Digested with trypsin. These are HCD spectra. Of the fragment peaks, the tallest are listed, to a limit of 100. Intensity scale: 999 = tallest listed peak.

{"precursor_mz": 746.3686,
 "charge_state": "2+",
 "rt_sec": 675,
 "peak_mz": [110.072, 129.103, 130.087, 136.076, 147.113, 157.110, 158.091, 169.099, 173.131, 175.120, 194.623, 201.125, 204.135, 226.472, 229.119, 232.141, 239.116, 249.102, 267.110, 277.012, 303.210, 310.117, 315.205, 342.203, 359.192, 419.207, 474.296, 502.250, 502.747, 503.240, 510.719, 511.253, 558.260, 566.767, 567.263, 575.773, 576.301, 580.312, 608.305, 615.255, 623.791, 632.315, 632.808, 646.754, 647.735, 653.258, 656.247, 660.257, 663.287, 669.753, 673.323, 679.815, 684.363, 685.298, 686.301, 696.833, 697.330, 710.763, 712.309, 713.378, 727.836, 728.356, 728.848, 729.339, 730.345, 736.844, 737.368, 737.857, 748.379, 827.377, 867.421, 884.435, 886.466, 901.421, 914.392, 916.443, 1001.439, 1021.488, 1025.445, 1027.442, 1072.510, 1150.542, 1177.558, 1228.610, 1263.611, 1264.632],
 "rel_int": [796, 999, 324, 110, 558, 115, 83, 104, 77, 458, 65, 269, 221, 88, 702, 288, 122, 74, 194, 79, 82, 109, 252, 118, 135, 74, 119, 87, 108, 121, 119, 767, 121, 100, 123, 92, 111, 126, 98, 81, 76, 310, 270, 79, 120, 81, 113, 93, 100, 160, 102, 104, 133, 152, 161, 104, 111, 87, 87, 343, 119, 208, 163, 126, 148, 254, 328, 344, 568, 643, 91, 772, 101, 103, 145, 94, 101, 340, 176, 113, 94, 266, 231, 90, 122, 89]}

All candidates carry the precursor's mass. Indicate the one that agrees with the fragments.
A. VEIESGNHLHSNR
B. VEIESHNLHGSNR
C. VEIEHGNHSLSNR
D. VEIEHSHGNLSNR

Selected: C, VEIEHGNHSLSNR. Match counts for b and y ions: 11 for A, 10 for B, 15 for C and 12 for D.

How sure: 99%
Ions assigned:
110.07,immonium H
157.11,y1-H2O
158.09,y1-NH3
175.12,y1
201.13,a2
229.12,b2
239.12,internal EH-CO
267.11,internal EH
342.20,b3
502.25,y9-H2O²⁺
502.75,y9-NH3²⁺
511.25,y9²⁺
566.77,y10-H2O²⁺
567.26,y10-NH3²⁺
575.77,y10²⁺
576.30,y5
580.31,a5
608.31,b5
623.79,y11-NH3²⁺
632.32,y11²⁺
696.83,y12²⁺
697.33,y12²⁺ 13C
713.38,y6
737.37,precursor-H2O²⁺
737.86,precursor-NH3²⁺
867.42,y8-NH3
884.44,y8
916.44,b8
1021.49,y9
1150.54,y10
1263.61,y11